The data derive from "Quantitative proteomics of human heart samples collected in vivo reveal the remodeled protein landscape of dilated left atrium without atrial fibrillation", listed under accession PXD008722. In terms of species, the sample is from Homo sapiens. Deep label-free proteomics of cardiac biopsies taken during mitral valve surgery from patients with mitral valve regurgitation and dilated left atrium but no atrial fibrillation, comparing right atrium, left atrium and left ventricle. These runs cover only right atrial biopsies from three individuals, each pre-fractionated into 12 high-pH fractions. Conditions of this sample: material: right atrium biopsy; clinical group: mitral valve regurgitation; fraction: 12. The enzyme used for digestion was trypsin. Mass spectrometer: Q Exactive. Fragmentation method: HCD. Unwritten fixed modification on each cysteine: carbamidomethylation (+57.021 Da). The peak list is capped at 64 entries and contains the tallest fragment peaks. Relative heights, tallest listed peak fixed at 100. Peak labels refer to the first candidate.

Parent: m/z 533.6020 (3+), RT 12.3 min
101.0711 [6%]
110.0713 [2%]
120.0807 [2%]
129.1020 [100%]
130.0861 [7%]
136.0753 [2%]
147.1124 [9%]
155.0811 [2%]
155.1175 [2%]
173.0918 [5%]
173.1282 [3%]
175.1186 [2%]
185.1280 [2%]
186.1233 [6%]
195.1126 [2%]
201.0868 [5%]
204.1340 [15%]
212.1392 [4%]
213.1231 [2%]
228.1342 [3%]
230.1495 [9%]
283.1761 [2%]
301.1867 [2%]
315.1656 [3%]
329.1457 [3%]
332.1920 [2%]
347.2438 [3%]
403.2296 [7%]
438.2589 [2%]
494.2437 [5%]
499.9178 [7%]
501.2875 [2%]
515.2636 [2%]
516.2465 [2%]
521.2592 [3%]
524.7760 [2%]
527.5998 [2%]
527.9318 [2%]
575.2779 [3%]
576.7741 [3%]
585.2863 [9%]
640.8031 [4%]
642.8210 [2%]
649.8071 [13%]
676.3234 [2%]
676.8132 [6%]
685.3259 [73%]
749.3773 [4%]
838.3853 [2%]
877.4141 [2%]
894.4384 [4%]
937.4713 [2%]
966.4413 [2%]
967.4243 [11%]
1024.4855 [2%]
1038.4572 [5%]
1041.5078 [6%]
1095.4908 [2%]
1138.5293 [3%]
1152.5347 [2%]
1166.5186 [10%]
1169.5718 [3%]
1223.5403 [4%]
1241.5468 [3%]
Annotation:
m/z 147.1124: y1 +K
m/z 204.1340: y2 +G
m/z 332.1920: y3 +Q
m/z 403.2296: y4 +A
m/z 575.2779: y6 +GD
m/z 894.4384: y8 +YR
m/z 1041.5078: y9 +F
m/z 521.2592: y9^2
m/z 1169.5718: y10 +Q
m/z 585.2863: y10^2
m/z 649.8071: y11^2 +E
m/z 685.3259: y12^2 +A
m/z 749.3773: y13^2 +K
m/z 499.9178: y13^3
m/z 230.1495: b2 +TK
m/z 301.1867: b3 +A
m/z 129.1020: y1-H2O
m/z 130.0861: y1-NH3
m/z 186.1233: y2-H2O
m/z 315.1656: y3-NH3
m/z 877.4141: y8-NH3
m/z 1024.4855: y9-NH3
m/z 1152.5347: y10-NH3
m/z 576.7741: y10-NH3^2
m/z 640.8031: y11-H2O^2
m/z 676.3234: y12-H2O^2
m/z 676.8132: y12-NH3^2
m/z 212.1392: b2-H2O
m/z 213.1231: b2-NH3
m/z 283.1761: b3-H2O
m/z 527.5998: precursor-H2O^3
m/z 527.9318: precursor-NH3^3
m/z 173.0918: int AE-CO
m/z 201.0868: int AE
m/z 329.1457: int AEQ
m/z 101.0711: imm. Q
m/z 120.0807: imm. F
m/z 136.0753: imm. Y
Likeliest peptide: TKAEQFYRGDAQGK - 0.99
Modified residues: none
Formula: C69H107N21O23
Monoisotopic mass: 1597.7849 Da
Mass error: -0.4 ppm
Intensity explained: 80%
Bonds covered: 11 of 13
Species: Homo sapiens
Neutral mass: 1597.784 Da
Order taken from the database: Y7-R8, G9-D10